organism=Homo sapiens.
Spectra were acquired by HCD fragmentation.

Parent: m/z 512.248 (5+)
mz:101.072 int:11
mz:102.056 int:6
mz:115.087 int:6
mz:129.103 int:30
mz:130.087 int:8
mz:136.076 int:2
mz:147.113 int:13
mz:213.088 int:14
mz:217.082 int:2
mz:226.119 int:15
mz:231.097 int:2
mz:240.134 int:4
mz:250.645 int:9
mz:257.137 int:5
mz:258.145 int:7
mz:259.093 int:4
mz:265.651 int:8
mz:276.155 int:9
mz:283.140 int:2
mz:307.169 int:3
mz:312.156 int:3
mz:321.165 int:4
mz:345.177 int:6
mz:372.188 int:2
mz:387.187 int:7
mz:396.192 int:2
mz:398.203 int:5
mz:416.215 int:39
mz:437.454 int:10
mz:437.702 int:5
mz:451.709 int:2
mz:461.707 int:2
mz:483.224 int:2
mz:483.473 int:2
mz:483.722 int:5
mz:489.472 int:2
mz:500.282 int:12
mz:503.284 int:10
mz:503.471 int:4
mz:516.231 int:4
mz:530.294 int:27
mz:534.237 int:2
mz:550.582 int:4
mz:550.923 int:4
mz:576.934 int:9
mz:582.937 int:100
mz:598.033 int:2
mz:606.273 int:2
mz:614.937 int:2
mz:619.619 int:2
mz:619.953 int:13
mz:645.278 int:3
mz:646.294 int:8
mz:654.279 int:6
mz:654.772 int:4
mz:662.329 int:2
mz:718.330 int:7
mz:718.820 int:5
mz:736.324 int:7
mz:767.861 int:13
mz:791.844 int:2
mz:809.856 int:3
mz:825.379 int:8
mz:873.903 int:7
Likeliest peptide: [Acetyl]-KKTDAPQPDVKEEEEEKEEEK
Certainty: 0.90
PTMs: acetylation on the N-terminus
Bond coverage: 11 of 20
Protein: Calnexin (CANX, P27824)
Protein positions: 515-535
Assigned peaks: 147.113 (y1) | 276.155 (y2) | 534.237 (y4) | 662.329 (y5) | 396.192 (y6++) | 654.279 (y10++) | 718.330 (y11++) | 767.861 (y12++) | 825.379 (y13++) | 550.582 (y13+++) | 873.903 (y14++) | 582.937 (y14+++) | 258.145 (b4++) | 129.103 (y1-H2O) | 130.087 (y1-NH3) | 387.187 (y3-H2O) | 516.231 (y4-H2O) | 451.709 (y7-H2O++) | 645.278 (y10-H2O++) | 312.156 (int. PDV) | 345.177 (int. KTD) | 416.215 (int. KTDA) | 101.072 (immonium Q) | 102.056 (immonium E)